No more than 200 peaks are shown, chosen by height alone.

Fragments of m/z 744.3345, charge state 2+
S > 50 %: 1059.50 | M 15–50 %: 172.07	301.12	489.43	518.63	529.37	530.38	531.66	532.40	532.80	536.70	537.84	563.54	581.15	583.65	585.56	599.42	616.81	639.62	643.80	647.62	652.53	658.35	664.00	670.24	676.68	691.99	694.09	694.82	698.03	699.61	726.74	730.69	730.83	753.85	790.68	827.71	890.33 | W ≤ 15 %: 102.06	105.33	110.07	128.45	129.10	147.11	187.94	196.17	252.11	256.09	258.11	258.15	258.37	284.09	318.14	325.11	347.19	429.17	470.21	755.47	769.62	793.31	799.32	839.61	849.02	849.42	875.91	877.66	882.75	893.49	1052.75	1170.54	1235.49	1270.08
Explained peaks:
| m/z | ion |
|---|---|
| 147.11 | y1 |
| 347.19 | y3 |
| 1059.50 | y10 |
| 172.07 | b2 |
| 301.12 | b3 |
| 429.17 | b4 |
| 129.10 | y1-18 |
| 258.15 | y2-18 |
| 1170.54 | y11-17 |
| 284.09 | b3-17 |
| 102.06 | immonium E |
Match: NGEQPTANEEAAEK
Reliability: 0.90
Also possible: n/a
Modified residues: none; Molecular formula: C59H94N18O27; Calculated monoisotopic mass: 1486.6536 Da; Backbone bonds with an ion: 5 of 13; Protein match: PH domain-containing protein (Tb03.48O8.360, Q582W2); Species: Trypanosoma brucei; Neutral mass: 1486.654 Da

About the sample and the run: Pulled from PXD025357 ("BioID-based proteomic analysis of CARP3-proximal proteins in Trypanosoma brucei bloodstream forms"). This one is from Trypanosoma brucei. Conditions of this sample: material: cells; time: bloodstream form. Cleavage enzyme: trypsin. The peptides were measured on Q Exactive. Fragment m/z values are singly charged equivalents where a charge could be assigned, and as recorded otherwise.